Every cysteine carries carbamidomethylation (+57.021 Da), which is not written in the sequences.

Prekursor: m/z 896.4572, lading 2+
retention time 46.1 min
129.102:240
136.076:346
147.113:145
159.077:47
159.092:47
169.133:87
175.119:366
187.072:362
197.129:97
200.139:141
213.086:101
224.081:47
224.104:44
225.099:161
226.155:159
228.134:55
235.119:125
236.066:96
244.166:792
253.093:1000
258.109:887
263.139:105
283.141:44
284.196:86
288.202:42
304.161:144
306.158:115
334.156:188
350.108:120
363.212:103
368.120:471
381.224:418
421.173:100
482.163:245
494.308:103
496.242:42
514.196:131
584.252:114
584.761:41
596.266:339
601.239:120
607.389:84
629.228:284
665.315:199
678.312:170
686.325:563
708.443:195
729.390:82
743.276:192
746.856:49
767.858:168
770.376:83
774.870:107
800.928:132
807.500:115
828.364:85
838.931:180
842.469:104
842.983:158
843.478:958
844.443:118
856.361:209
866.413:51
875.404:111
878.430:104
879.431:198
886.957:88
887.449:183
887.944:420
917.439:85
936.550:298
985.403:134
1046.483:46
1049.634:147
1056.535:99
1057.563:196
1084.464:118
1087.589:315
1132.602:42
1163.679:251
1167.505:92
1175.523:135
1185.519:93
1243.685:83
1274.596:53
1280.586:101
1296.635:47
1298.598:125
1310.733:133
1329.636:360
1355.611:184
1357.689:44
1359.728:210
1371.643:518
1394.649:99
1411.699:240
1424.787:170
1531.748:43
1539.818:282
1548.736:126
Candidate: DHDNFNIEVTLLHPK [99%]
Modifications: none; Chemical formula: C80H122N22O25; Mass error: +2.6 ppm; Intensity explained: 48%; Backbone bonds with an ion: 14 of 14; Protein: Glucose-methanol-choline oxidoreductase N-terminal domain-containing protein (PSYICH_LOCUS8790, A0A9P0GFY0); Location: 447-461; Protein's organism: Psylliodes chrysocephalus; Precursor neutral mass: 1790.900 Da; Residues the ladder does not order: none
Explained peaks: 147.113 [y1], 244.166 [y2], 381.224 [y3], 494.308 [y4], 607.389 [y5], 708.443 [y6], 807.500 [y7], 936.550 [y8], 1049.634 [y9], 1163.679 [y10], 1310.733 [y11], 1424.787 [y12], 1539.818 [y13], 838.931 [y14^2], 253.093 [b2], 368.120 [b3], 482.163 [b4], 629.228 [b5], 743.276 [b6], 856.361 [b7], 985.403 [b8], 1084.464 [b9], 1185.519 [b10], 1298.598 [b11], 1411.699 [b12], 1548.736 [b13], 774.870 [b13^2], 129.102 [y1-H2O], 226.155 [y2-H2O], 363.212 [y3-H2O], 350.108 [b3-H2O], 1167.505 [b10-H2O], 584.252 [b10-H2O^2], 1280.586 [b11-H2O], 1394.649 [b12-NH3], 225.099 [a2], 601.239 [a5], 828.364 [a7], 887.449 [parent-H2O^2], 887.944 [parent-NH3^2], 200.139 [internal NI-CO], 228.134 [internal NI], 235.119 [internal HP]

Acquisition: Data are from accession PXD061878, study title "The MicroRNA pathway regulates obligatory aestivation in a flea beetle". The sample derives from Psylliodes chrysocephalus. Sample details: material: whole body, adult females (pool of 4). Cleaved with trypsin. For these measurements the instrument was Q Exactive and fragmentation was done by HCD.